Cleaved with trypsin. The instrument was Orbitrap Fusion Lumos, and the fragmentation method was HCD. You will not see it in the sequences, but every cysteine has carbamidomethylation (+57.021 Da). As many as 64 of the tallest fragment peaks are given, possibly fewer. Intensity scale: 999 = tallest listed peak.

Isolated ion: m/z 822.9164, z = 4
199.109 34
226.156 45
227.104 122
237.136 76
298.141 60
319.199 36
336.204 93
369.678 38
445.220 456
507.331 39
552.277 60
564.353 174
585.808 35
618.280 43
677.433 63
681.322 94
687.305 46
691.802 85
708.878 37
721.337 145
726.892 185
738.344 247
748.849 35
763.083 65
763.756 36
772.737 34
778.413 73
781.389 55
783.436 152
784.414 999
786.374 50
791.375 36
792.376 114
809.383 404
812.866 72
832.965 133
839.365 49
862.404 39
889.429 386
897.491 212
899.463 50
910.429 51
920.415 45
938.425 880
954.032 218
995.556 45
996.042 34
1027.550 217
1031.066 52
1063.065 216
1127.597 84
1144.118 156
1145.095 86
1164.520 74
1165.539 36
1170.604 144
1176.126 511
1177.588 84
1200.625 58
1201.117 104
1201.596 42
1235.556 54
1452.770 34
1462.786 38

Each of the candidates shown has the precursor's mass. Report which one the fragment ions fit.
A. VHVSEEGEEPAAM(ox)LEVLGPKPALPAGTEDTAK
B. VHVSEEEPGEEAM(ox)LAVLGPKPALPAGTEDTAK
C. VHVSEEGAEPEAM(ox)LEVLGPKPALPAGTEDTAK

C - VHVSEEGAEPEAM(ox)LEVLGPKPALPAGTEDTAK.

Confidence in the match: 0.99
Annotated peaks: int. EP-CO (199.109) | int. PK (226.156) | int. EP (227.104) | b2 (237.136) | int. AEP (298.141) | y3 (319.199) | b3 (336.204) | b7^2 (369.678) | y9^2 (445.220) | int. PKPAL (507.331) | b5 (552.277) | y12^2 (585.808) | b12^2 (618.280) | b6 (681.322) | int. PEAM(ox)LE (687.305) | b13^2 (691.802) | y7 (721.337) | y15^2 (726.892) | b7 (738.344) | a8 (781.389) | y16^2 (783.436) | y23^3 (784.414) | b8-H2O (791.375) | y8 (792.376) | b8 (809.383) | b15^2 (812.866) | y17^2 (832.965) | b16^2 (862.404) | y9 (889.429) | y18^2 (897.491) | a9 (910.429) | b9-H2O (920.415) | b9 (938.425) | y19^2 (954.032) | y20-CH4SO^2 (995.556) | y20^2 (1027.550) | y21-CH4SO^2 (1031.066) | y21^2 (1063.065) | y22^2 (1127.597) | y23-CH4SO^2 (1144.118) | b11 (1164.520) | y12 (1170.604) | y23^2 (1176.126) | b23^2 (1200.625) | b23^2+i (1201.117) | b12 (1235.556) | y15 (1452.770)